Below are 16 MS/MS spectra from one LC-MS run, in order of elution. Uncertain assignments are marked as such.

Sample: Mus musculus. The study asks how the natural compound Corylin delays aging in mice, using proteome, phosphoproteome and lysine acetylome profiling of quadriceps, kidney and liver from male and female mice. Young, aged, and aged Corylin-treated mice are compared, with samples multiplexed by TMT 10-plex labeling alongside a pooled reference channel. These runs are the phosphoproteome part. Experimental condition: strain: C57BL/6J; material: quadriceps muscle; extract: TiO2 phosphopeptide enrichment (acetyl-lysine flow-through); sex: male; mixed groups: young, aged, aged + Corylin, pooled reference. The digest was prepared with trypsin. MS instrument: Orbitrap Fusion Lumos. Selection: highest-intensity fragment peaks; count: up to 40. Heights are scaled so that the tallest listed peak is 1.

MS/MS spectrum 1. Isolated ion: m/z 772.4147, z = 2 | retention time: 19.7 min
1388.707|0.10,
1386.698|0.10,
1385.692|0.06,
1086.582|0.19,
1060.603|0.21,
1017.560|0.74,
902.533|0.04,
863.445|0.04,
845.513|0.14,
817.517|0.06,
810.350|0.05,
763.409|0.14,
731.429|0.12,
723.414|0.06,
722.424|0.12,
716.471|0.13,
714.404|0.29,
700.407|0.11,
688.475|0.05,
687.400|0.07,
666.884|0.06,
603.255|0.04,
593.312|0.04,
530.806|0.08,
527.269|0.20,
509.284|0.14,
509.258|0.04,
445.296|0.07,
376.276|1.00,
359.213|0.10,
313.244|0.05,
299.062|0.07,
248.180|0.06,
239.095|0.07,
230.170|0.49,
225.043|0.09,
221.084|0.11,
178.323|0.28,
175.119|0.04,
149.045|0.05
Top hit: [+229.1629]-EK[+229.1629]EGDC[+47.9847]K[+229.1629] [90%]
Theoretical neutral mass: 1542.8168 Da; Mass error: -1.3 ppm; Neutral mass: 1542.815 Da
Ion assignments: y1 376.276 | y2 527.269 | y6++ 593.312 | b1 359.213 | b2 716.471 | b3 845.513 | b4 902.533 | b5 1017.560 | b5++ 509.284 | y2-H2O 509.258 | y5-H2O 810.350 | a2 688.475 | a3 817.517 | precursor-H2O++ 763.409 | whole tag 230.170

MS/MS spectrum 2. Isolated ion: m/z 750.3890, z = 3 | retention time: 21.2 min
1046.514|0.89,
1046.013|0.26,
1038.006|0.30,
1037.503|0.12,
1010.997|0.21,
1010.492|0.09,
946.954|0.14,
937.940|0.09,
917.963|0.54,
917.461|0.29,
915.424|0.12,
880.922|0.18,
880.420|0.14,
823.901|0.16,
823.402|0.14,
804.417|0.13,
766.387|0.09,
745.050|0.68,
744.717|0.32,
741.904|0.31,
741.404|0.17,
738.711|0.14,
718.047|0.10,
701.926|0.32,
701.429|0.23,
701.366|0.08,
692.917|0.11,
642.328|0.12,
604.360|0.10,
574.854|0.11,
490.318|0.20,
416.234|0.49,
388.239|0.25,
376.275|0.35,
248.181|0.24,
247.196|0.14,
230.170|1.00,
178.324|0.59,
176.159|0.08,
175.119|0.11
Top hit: [+229.1629]-GEPESGEK[+229.1629]EEN[+0.9840]NNK[+229.1629] [90%]
Theoretical neutral mass: 2248.1428 Da; Mass error: +1.1 ppm; Neutral mass: 2248.145 Da
Ion assignments: y1 376.275 | y2 490.318 | y3 604.360 | y10++ 804.417 | y12++ 917.461 | b2 416.234 | b4 642.328 | b7 915.424 | b9++ 701.366 | b11++ 823.402 | b12++ 880.420 | a2 388.239 | precursor-NH3+++ 744.717 | whole tag 230.170 | precursor-NH3+++ isotope 745.050 | b11++ isotope 823.901 | b12++ isotope 880.922 | y12++ isotope 917.963

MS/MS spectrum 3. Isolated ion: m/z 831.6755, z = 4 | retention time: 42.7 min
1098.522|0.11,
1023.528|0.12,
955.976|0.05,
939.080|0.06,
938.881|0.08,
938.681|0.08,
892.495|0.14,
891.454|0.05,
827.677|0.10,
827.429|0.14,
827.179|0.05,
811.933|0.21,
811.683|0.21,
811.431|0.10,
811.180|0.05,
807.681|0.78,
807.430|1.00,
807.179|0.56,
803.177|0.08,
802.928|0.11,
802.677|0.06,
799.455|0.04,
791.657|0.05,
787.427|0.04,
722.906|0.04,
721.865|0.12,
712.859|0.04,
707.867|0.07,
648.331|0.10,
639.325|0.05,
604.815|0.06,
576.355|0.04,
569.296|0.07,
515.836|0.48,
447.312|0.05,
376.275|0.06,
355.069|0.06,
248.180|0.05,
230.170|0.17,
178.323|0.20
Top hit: [+229.1629]-ASREPHTEASFPLQ[+0.9840]ES[+79.9663]ESPK[+229.1629]EAK[+229.1629] [90%]
Theoretical neutral mass: 3322.6691 Da; Mass error: +1.1 ppm; Neutral mass: 3322.673 Da
Ion assignments: y1 376.275 | y2 447.312 | y3 576.355 | y5++ 515.836 | b8++ 569.296 | b9++ 604.815 | b10++ 648.331 | b11++ 721.865 | b14++ 891.454 | b15++ 955.976 | y9-H3PO4++ 722.906 | y10-H3PO4++ 787.427 | y12-H3PO4++ 892.495 | b10-H2O++ 639.325 | b11-H2O++ 712.859 | b18-H3PO4++ 1098.522 | precursor-H3PO4++++ 807.179 | precursor-H2O++++ 827.179 | whole tag 230.170 | precursor-H3PO4++++ isotope 807.430 | precursor-H3PO4++++ 2nd isotope 807.681 | precursor-H2O++++ isotope 827.429 | precursor-H2O++++ 2nd isotope 827.677

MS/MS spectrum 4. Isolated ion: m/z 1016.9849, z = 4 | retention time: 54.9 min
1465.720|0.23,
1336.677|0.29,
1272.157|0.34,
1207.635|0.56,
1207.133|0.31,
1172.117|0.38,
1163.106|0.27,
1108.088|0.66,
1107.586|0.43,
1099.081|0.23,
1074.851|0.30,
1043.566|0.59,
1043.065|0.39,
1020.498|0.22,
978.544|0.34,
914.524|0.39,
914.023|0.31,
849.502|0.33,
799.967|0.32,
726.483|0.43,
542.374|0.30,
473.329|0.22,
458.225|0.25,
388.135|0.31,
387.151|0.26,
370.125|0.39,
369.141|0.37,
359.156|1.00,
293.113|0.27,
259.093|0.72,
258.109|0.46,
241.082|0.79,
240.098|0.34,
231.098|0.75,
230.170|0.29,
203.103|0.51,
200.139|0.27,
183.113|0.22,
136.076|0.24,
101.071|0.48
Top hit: [+229.1629]-YEEEEEAQEEEVQEEEEVQEEEK[+229.1629]PRPK[+229.1629] [90%]
Theoretical neutral mass: 4063.9478 Da; Mass error: -9.2 ppm; Neutral mass: 4063.910 Da
Ion assignments: y2 473.329 | y4 726.483 | y5++ 542.374 | y9++ 799.967 | y10++ 849.502 | y11++ 914.023 | y12++ 978.544 | y13++ 1043.065 | y14++ 1107.586 | y14-NH3++ 1099.081 | y15-NH3++ 1163.106 | internal QEE-H2O 369.141 | internal EEE-H2O 370.125 | internal QEE 387.151 | internal EEE 388.135 | Imm-Q 101.071 | Imm-Y 136.076 | whole tag 230.170 | y11++ isotope 914.524 | y13++ isotope 1043.566 | y14++ isotope 1108.088

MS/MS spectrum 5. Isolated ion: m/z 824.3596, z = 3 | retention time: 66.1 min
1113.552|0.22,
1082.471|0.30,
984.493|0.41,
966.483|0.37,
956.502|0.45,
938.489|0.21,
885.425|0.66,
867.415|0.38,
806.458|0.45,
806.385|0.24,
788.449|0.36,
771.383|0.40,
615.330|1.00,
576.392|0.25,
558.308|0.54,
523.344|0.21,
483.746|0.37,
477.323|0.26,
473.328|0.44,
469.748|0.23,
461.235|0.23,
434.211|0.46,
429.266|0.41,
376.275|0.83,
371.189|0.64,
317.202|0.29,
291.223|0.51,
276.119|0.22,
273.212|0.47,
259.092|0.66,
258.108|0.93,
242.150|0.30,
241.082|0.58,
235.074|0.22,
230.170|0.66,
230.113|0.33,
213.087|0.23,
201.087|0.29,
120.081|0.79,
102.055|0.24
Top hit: [+229.1629]-AGAEGSS[+79.9663]NVFSM[+15.9949]FDQTQIQE [50%]; else [+229.1629]-AGAEGS[+79.9663]SNVFSM[+15.9949]FDQTQIQE [35%]
Too few site-determining ions to place the modification firmly.
Neutral mass: 2470.057 Da
Ion assignments under the best match: y2 276.119 | b3 429.266 | b4 558.308 | b5 615.330 | b9 1082.471 | y2-H2O 258.108 | y2-NH3 259.092 | y3-H2O 371.189 | b7-H3PO4 771.383 | b8-H3PO4 885.425 | b9-H3PO4 984.493 | a1 273.212 | internal AE 201.087 | internal QT 230.113 | internal SM[+15.9949] 235.074 | internal QI 242.150 | Imm-E 102.055 | Imm-F 120.081 | whole tag 230.170

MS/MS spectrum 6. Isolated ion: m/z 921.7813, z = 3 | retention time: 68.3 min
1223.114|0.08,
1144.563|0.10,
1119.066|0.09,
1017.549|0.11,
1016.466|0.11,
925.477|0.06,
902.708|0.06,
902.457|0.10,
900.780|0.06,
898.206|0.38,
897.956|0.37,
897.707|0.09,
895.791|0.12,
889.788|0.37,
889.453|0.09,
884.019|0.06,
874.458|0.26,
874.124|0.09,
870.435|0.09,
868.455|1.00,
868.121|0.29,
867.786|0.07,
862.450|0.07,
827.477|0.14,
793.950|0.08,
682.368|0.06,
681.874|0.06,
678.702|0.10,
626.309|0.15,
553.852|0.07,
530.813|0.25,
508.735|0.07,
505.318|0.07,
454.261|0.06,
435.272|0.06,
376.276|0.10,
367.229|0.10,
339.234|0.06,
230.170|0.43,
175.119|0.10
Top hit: [+229.1629]-HSGDFGADAQGAM[+15.9949]S[+79.9663]K[+229.1629]ALELFR picked at isotope +1 [70%]; else [+229.1629]-HSGDFGADAQ[+0.9840]GAM[+15.9949]S[+79.9663]K[+229.1629]ALELFR [10%]
The extra dalton could be deamidation or an isotope peak.
Neutral mass: 2762.322 Da (M+1 peak)
Ion assignments under the best match: y1 175.119 | y3 435.272 | b1 367.229 | b2 454.261 | b4 626.309 | b8 1016.466 | b8++ 508.735 | a1 339.234 | whole tag 230.170

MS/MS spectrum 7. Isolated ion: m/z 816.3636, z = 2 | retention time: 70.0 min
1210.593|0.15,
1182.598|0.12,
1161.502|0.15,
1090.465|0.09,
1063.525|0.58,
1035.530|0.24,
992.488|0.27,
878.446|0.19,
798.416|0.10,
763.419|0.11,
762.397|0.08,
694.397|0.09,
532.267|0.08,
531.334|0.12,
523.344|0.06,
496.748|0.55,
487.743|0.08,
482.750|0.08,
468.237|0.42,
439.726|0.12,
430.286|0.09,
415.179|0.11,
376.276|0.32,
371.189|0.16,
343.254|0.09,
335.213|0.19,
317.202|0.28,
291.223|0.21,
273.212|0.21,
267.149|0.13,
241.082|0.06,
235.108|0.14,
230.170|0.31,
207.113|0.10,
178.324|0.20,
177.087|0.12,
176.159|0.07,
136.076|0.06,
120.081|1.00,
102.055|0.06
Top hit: [+229.1629]-LSTYS[+79.9663]DGGAFFSA [99%]
Theoretical neutral mass: 1630.7119 Da; Mass error: +0.5 ppm; Neutral mass: 1630.713 Da
Ion assignments: y2 177.087 | b1 343.254 | b2 430.286 | b3 531.334 | b4 694.397 | b8 1090.465 | b9 1161.502 | b5-H3PO4 763.419 | b6-H3PO4 878.446 | b8-H3PO4 992.488 | b9-H3PO4 1063.525 | b10-H3PO4 1210.593 | internal FS-CO 207.113 | internal FS 235.108 | Imm-F 120.081 | Imm-Y 136.076 | whole tag 230.170

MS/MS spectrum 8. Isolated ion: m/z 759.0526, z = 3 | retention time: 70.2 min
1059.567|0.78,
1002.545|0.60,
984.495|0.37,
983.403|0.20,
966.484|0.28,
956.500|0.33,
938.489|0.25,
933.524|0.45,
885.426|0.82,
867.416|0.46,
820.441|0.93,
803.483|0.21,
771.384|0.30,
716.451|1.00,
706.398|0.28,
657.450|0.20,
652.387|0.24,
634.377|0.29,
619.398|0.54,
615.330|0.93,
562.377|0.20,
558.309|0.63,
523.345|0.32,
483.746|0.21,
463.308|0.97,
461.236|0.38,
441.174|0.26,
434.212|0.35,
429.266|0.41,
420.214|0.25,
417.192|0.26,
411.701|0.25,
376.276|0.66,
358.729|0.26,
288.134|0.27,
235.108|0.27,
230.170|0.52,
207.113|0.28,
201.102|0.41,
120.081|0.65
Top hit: [+229.1629]-WT[+79.9663]GRGVASGHGS[+79.9663]AVVSK[+229.1629] picked at isotope +1 [40%]; else [+229.1629]-WT[+79.9663]GRGVAS[+79.9663]GHGSAVVSK[+229.1629] picked at isotope +1 [10%]
Too few site-determining ions to place the modification firmly.
Neutral mass: 2274.136 Da (M+1 peak)
Ion assignments under the best match: y1 376.276 | y2 463.308 | y3 562.377 | y7 956.500 | b5 867.416 | b5++ 434.212 | b6 966.484 | b6++ 483.746 | y7-H2O 938.489 | whole tag 230.170

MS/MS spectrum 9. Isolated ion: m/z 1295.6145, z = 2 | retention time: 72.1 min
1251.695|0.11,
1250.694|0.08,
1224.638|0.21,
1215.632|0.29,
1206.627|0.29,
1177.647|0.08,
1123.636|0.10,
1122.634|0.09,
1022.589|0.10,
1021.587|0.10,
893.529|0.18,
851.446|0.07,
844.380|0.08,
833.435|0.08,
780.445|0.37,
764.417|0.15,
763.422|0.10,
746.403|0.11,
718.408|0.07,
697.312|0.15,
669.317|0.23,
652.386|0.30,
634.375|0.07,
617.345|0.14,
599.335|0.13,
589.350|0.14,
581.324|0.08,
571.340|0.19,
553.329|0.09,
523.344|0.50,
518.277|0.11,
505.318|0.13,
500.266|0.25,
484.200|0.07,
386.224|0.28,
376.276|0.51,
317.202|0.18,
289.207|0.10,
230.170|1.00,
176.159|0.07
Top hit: [+229.1629]-SS[+79.9663]NVFSM[+15.9949]FDQTQIQEFK[+229.1629] [95%]
Theoretical neutral mass: 2589.2228 Da; Mass error: -3.2 ppm; Neutral mass: 2589.214 Da
Ion assignments: y1 376.276 | y2 523.344 | y3 652.386 | y4 780.445 | y5 893.529 | y6 1021.587 | y7 1122.634 | y8 1250.694 | b1 317.202 | b2 484.200 | b4 697.312 | b5 844.380 | y3-H2O 634.375 | y4-NH3 763.422 | b2-H3PO4 386.224 | b3-H3PO4 500.266 | b4-H3PO4 599.335 | b5-H3PO4 746.403 | b6-H3PO4 833.435 | a1 289.207 | a4 669.317 | whole tag 230.170 | y6 isotope 1022.589 | y7 isotope 1123.636 | y8 isotope 1251.695

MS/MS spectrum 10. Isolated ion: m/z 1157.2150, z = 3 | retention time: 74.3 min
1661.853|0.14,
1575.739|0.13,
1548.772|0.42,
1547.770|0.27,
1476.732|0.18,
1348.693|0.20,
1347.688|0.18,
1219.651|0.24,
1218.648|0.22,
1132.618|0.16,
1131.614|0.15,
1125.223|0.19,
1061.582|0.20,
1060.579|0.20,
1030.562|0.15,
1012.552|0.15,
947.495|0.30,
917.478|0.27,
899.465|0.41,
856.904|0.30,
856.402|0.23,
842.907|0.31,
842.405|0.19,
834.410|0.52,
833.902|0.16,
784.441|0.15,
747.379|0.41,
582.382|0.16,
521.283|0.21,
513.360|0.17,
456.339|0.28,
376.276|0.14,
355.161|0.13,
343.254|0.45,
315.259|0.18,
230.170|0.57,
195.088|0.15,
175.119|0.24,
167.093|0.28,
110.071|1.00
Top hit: [+229.1629]-LLGSSDDLS[+79.9663]SDSEGHIAEESALLSPQ[+0.9840]QAFR [85%]
Theoretical neutral mass: 3468.6137 Da; Mass error: +2.7 ppm; Neutral mass: 3468.623 Da
Ion assignments: y1 175.119 | y4 521.283 | y6 747.379 | y7 834.410 | y8 947.495 | y9 1060.579 | y10 1131.614 | y11 1218.648 | y12 1347.688 | y13 1476.732 | y14 1547.770 | y16++ 899.465 | b1 343.254 | b2 456.339 | b3 513.360 | b7 917.478 | b8 1030.562 | b4-H2O 582.382 | b6-H2O 784.441 | b8-H2O 1012.552 | b15-H3PO4++ 856.402 | a1 315.259 | internal GH-CO 167.093 | internal GH 195.088 | internal PQ[+0.9840]Q 355.161 | Imm-H 110.071 | whole tag 230.170 | b15-H3PO4++ isotope 856.904 | y9 isotope 1061.582 | y10 isotope 1132.618 | y11 isotope 1219.651 | y12 isotope 1348.693 | y14 isotope 1548.772

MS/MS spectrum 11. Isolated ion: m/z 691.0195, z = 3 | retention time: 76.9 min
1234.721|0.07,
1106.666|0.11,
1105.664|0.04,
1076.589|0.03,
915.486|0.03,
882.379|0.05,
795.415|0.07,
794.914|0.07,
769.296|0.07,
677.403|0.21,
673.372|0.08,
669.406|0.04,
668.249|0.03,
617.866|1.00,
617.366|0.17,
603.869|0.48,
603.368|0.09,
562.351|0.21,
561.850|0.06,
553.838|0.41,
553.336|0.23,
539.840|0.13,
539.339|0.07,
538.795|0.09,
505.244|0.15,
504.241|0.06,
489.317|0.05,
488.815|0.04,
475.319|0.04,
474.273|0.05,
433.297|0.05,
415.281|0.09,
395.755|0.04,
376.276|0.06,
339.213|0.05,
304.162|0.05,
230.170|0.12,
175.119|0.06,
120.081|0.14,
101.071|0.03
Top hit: [+229.1629]-K[+72.0211]QFLEELLTTQC[+45.9877]DR [40%]
Neutral mass: 2070.037 Da
Ion assignments: y1 175.119 | y5 668.249 | y6 769.296 | y7 882.379 | b5++ 474.273 | b6 1076.589 | b6++ 538.795 | Imm-Q 101.071 | Imm-F 120.081 | whole tag 230.170

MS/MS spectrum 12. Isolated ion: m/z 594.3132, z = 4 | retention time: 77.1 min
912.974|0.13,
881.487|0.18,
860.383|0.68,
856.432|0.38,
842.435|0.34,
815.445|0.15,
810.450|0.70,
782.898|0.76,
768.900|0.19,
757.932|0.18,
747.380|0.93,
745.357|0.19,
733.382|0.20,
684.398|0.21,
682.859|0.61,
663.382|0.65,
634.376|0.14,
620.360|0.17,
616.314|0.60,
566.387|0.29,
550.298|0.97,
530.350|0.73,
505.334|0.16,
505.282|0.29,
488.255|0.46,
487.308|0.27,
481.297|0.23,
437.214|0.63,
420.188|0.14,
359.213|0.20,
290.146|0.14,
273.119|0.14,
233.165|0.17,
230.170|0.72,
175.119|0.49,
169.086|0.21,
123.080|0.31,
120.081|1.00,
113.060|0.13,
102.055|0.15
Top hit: [+229.1629]-EQ[+0.9840]QEDFK[+229.1629]EAFLLFDR [98%]
Theoretical neutral mass: 2373.2258 Da; Mass error: -0.9 ppm; Neutral mass: 2373.224 Da
Ion assignments: y1 175.119 | y2 290.146 | y3 437.214 | y4 550.298 | y5 663.382 | y6 810.450 | y7 881.487 | y9++ 684.398 | y10++ 757.932 | y11++ 815.445 | b1 359.213 | b2 488.255 | b3 616.314 | b4 745.357 | b5 860.383 | b7++ 682.859 | b8++ 747.380 | b9++ 782.898 | b10++ 856.432 | b11++ 912.974 | y2-NH3 273.119 | y3-NH3 420.188 | internal K[+229.1629]E 487.308 | internal FK[+229.1629] 505.334 | internal DFK[+229.1629] 620.360 | internal FK[+229.1629]E 634.376 | Imm-E 102.055 | Imm-F 120.081 | whole tag 230.170

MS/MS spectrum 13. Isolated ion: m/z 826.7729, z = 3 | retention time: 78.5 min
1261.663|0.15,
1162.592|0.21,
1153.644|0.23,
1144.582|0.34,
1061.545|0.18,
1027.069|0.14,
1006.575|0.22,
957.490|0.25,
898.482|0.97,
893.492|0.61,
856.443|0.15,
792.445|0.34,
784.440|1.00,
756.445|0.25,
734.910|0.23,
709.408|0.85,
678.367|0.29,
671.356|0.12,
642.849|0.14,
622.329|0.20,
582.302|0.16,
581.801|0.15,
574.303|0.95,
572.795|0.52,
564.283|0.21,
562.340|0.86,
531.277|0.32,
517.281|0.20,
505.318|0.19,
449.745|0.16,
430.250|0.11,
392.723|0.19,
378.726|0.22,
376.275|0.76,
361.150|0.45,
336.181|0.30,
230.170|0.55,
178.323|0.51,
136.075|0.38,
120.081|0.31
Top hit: not identified
Neutral mass: 2477.297 Da

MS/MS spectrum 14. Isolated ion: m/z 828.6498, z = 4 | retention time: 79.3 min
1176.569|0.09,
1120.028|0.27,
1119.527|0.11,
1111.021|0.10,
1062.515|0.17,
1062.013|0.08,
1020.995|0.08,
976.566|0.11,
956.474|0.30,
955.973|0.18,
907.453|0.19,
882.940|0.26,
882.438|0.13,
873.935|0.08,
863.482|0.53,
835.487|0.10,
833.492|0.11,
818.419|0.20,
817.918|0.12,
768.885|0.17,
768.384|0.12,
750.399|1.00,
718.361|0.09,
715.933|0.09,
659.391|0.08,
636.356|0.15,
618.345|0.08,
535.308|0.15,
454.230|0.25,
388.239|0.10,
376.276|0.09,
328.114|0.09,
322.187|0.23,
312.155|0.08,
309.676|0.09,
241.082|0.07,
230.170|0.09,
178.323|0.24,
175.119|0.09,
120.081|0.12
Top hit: [+229.1629]-ASFTNIIDT[+79.9663]Q[+0.9840]FEVTGLLEDHRYEFR [90%]
Theoretical neutral mass: 3310.5750 Da; Mass error: -1.5 ppm; Neutral mass: 3310.570 Da
Ion assignments: y1 175.119 | y2 322.187 | y6 907.453 | y6++ 454.230 | y12++ 768.384 | y13++ 817.918 | y14++ 882.438 | y15++ 955.973 | b2 388.239 | b3 535.308 | b4 636.356 | b5 750.399 | b6 863.482 | b7 976.566 | y17-H3PO4++ 1062.013 | y18-H3PO4++ 1119.527 | b4-H2O 618.345 | a6 835.487 | Imm-F 120.081 | whole tag 230.170 | y12++ isotope 768.885 | y13++ isotope 818.419 | y14++ isotope 882.940 | y15++ isotope 956.474 | y17-H3PO4++ isotope 1062.515 | y18-H3PO4++ isotope 1120.028

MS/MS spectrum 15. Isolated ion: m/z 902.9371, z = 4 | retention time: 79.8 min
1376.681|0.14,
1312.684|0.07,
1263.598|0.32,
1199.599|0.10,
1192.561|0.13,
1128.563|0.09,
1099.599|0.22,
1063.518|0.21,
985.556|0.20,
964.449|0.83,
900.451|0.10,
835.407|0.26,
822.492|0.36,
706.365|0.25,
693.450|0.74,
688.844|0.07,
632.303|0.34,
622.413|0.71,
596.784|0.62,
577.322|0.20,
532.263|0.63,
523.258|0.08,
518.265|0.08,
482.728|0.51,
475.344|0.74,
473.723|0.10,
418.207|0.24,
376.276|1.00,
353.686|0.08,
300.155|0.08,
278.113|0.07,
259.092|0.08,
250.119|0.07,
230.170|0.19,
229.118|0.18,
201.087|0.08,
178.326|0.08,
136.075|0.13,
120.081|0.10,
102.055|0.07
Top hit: [+229.1629]-M[+15.9949]K[+72.0211]EEEVEALLAGQEDSNGC[+45.9877]INYEAFVK[+229.1629] [75%]
Neutral mass: 3607.719 Da
Ion assignments: y1 376.276 | y2 475.344 | y3 622.413 | y4 693.450 | y5 822.492 | y6 985.556 | y7 1099.599 | b2 577.322 | b3 706.365 | b3++ 353.686 | b4 835.407 | b4++ 418.207 | b5 964.449 | b5++ 482.728 | b6 1063.518 | b6++ 532.263 | b7 1192.561 | b7++ 596.784 | b8 1263.598 | b8++ 632.303 | b9 1376.681 | b9++ 688.844 | b5-CH4SO 900.451 | b5-H2O++ 473.723 | b6-H2O++ 523.258 | b7-CH4SO 1128.563 | b8-CH4SO 1199.599 | b9-CH4SO 1312.684 | internal EA 201.087 | internal EV 229.118 | internal NY-CO 250.119 | internal EE 259.092 | internal NY 278.113 | internal VEA 300.155 | Imm-E 102.055 | Imm-F 120.081 | Imm-Y 136.075 | whole tag 230.170

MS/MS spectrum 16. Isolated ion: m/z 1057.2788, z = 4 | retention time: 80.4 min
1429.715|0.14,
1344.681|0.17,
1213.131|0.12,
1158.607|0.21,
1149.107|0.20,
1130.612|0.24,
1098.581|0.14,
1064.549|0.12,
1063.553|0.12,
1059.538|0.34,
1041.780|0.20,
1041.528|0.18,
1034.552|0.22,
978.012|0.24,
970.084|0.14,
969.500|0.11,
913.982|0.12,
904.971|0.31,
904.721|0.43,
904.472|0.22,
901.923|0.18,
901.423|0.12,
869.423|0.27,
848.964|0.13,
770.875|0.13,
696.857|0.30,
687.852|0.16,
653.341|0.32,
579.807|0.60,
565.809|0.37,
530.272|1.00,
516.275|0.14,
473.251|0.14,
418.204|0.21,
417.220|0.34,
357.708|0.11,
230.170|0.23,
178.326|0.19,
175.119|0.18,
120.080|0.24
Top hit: [+229.1629]-RAGAEGSSNVFSM[+15.9949]FDQTQIQ[+0.9840]EFK[+229.1629]EAFTVIDQNR [50%]; else [+229.1629]-RAGAEGSSNVFSM[+15.9949]FDQTQ[+0.9840]IQEFK[+229.1629]EAFTVIDQNR [15%]; else [+229.1629]-RAGAEGSSNVFSM[+15.9949]FDQTQIQEFK[+229.1629]EAFTVIDQN[+0.9840]R [5%]; else [+229.1629]-RAGAEGSSNVFSM[+15.9949]FDQ[+0.9840]TQIQEFK[+229.1629]EAFTVIDQNR [5%]
Too few site-determining ions to place the modification firmly.
Neutral mass: 4225.086 Da
Ion assignments under the best match: y1 175.119 | y3 417.220 | y9 1063.553 | y12++ 848.964 | y14++ 978.012 | y15++ 1034.552 | y16++ 1098.581 | y17++ 1149.107 | y18++ 1213.131 | b5++ 357.708 | b8++ 473.251 | b9 1059.538 | b9++ 530.272 | b10 1158.607 | b10++ 579.807 | b11++ 653.341 | b12++ 696.857 | b15++ 901.423 | y13-NH3++ 904.971 | y14-NH3++ 969.500 | b9-H2O 1041.528 | b12-H2O++ 687.852 | a10 1130.612 | Imm-F 120.080 | whole tag 230.170 | b15++ isotope 901.923 | y9 isotope 1064.549